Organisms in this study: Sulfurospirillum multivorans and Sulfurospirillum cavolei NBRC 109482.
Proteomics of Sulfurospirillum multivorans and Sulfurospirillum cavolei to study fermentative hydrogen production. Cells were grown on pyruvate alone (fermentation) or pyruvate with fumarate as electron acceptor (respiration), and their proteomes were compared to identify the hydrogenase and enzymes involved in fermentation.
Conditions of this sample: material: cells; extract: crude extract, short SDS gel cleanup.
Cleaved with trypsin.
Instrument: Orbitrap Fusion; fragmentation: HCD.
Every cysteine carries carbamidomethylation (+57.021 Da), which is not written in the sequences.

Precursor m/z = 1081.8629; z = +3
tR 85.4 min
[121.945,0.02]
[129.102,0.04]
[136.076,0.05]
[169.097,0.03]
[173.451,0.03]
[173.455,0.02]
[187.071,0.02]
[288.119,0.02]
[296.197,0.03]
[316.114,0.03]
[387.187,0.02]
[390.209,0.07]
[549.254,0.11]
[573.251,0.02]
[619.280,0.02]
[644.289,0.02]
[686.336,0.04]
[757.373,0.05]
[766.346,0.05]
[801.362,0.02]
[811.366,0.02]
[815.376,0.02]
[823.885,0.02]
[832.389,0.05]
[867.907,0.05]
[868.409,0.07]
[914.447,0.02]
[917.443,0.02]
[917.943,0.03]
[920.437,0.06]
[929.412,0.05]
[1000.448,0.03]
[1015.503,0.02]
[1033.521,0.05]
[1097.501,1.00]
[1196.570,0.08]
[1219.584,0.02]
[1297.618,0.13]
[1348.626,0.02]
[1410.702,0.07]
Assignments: 390.209 y3 +SQR; 619.280 y5 +ND; 766.346 y6 +F; 929.412 y7 +Y; 1000.448 y8 +A; 1097.501 y9 +P; 549.254 y9 2+; 1196.570 y10 +V; 1297.618 y11 +T; 1410.702 y12 +I; 686.336 b6; 757.373 b7 +A; 920.437 b8 +Y; 1033.521 b9 +L; 1219.584 b11 +GE; 1348.626 b12 +E; 832.389 b15 2+ +VTD; 867.907 b16 2+ +A; 917.443 b17 2+ +V; 1015.503 b9-H2O; 169.097 internal-PA; 187.071 internal-DA; 288.119 internal-TDA; 316.114 internal-EDA; 387.187 internal-VTDA; 136.076 imm. Y; 868.409 b16 2+ isotope; 917.943 b17 2+ isotope
Sequence: LKEDAEAYLGEEVTDAVITVPAYFNDSQR (99%)
Calculated mass: 3242.5619 Da
Precursor error: +1.5 ppm
Explained intensity: 89%
Backbone bonds with an ion: 17 of 28
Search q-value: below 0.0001
Protein: Chaperone protein DnaK (dnaK, A0AA86AMD5)
Protein positions: 122-150
Protein's organism: Sulfurospirillum multivorans
Observed mass: 3242.567 Da